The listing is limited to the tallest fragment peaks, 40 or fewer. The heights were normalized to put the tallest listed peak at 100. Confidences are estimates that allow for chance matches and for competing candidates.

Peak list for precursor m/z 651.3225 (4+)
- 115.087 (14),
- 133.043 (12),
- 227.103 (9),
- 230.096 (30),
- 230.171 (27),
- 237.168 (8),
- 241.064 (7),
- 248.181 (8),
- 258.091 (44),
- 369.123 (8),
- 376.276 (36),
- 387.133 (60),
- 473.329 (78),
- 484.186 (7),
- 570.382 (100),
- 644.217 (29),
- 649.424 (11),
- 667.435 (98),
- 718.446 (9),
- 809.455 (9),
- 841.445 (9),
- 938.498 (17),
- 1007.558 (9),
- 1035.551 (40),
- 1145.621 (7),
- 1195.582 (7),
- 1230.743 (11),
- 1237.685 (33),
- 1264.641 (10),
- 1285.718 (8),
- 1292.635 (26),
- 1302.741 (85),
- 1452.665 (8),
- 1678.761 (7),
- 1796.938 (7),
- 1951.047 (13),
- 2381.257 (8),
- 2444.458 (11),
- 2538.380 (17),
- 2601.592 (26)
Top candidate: C[Carbamidomethyl]PEPC[Carbamidomethyl]PPPK[TMT6plex]C[Carbamidomethyl]PEPC[Carbamidomethyl]PPPK[TMT6plex] (0.99)
Molecular formula: C108[13C]8H182N26[15N]2O31S4
Mass error: -0.3 ppm
Explained intensity: 71%
Cleavages seen: 11 of 17
Neutral mass: 2601.261 Da
Residues the ladder does not order: C1-P2, P6-K9, P11-E12, P13-C14
Fragment assignments: a(1) at 133.043; PE internal at 227.103; a(2) at 230.096; tag ion at 230.171; y(2)^2 at 237.168; b(2) at 258.091; b(3)-H2O at 369.123; y(1) at 376.276; b(3) at 387.133; y(2) at 473.329; b(4) at 484.186; y(3) at 570.382; b(5) at 644.217; y(4)-H2O at 649.424; y(4) at 667.435; PPPK[TMT6plex]C[Carbamidomethyl] internal at 809.455; PK[TMT6plex]C[Carbamidomethyl]PE internal at 841.445; PPK[TMT6plex]C[Carbamidomethyl]PE internal at 938.498; y(7)-H2O at 1035.551; a(9) at 1264.641; b(9) at 1292.635; b(10) at 1452.665; b(12) at 1678.761

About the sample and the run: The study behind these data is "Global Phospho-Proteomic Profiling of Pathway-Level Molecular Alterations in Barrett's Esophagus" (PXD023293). Taxonomy: Homo sapiens. Experimental condition: material: esophageal biopsy; multiplexed: Barrett's esophagus, paired adjacent normal and non-Barrett's control biopsies. The digesting enzyme was trypsin. Spectra were acquired on Q Exactive HF-X. Peaks come from MaxQuant's processed lists, in which most multiply charged fragments are given as 1+.